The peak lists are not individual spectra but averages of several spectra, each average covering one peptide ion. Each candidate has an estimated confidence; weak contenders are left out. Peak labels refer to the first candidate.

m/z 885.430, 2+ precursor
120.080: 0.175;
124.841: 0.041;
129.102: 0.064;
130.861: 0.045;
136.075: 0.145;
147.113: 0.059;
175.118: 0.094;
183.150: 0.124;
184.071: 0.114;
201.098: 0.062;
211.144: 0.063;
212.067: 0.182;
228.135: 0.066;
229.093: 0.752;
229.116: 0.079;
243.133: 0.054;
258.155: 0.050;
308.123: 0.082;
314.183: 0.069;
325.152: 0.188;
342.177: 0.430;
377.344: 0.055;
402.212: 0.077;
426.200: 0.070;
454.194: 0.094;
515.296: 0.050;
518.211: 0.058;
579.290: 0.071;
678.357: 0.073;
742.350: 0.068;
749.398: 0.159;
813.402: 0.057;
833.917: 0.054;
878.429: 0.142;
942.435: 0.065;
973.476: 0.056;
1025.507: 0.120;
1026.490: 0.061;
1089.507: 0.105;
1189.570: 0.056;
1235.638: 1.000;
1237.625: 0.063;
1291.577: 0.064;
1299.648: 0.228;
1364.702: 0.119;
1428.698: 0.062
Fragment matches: immonium F (120.080); immonium Y (136.075); y1 (175.118); PL-CO internal (183.150); a2 (201.098); PL internal (211.144); b2-NH3 (212.067); NL internal (228.135); b2 (229.093); LE internal (243.133); y2-CH4SO (258.155); a3 (314.183); b3-NH3 (325.152); b3 (342.177); y4-CH4SO (402.212); b4-NH3 (454.194); y5-CH4SO (515.296); y5 (579.290); y6-CH4SO (678.357); y6 (742.350); y7-CH4SO (749.398); y7 (813.402); y8-CH4SO (878.429); y8 (942.435); y9-CH4SO (1025.507); y9 (1089.507); y11-CH4SO (1235.638); y11 (1299.648); y12-CH4SO (1364.702); y12 (1428.698)
Interpretation: NNLEPLFEAYLGSM[Oxidation]R
Certainty: 99%
Other contenders: none close
Modifications: oxidation on M14; Monoisotopic mass: 1768.8454 Da; From protein: Keratin, type II cytoskeletal 79 (KRT79, Q5XKE5); Species: Homo sapiens

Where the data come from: The sample is from Homo sapiens. Fragmented using HCD.